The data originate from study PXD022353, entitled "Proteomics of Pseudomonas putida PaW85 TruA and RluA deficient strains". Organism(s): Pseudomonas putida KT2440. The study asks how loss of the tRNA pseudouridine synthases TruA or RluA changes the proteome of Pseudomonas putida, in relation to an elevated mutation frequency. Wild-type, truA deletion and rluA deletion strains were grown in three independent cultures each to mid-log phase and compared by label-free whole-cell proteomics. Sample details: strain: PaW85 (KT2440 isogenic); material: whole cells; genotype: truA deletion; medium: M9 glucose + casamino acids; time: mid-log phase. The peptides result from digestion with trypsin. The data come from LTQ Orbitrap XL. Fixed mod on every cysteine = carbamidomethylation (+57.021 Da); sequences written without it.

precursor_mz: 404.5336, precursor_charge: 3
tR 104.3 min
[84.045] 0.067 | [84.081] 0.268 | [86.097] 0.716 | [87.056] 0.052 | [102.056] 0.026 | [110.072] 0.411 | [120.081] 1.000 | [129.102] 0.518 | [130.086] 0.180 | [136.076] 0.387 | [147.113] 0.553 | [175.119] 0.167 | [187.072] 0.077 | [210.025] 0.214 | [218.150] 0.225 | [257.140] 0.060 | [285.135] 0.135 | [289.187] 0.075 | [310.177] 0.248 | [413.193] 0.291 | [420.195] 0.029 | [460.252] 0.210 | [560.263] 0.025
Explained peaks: y1 +K (147.113) | y2 +Y (310.177) | b2 +HF (285.135) | b4 +AG (413.193) | b5 +F (560.263) | y1-H2O (129.102) | y1-NH3 (130.086) | a2 (257.140) | immonium E-H2O (84.045) | immonium K-NH3 (84.081) | immonium N (87.056) | immonium E (102.056) | immonium H (110.072) | immonium F (120.081) | immonium Y (136.076)
Best match: HFAGFNEVYK
Confidence in the match: secure
Molecular formula: C58H78N14O15; Share of listed intensity explained: 71%; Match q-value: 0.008; Neutral mass: 1210.579 Da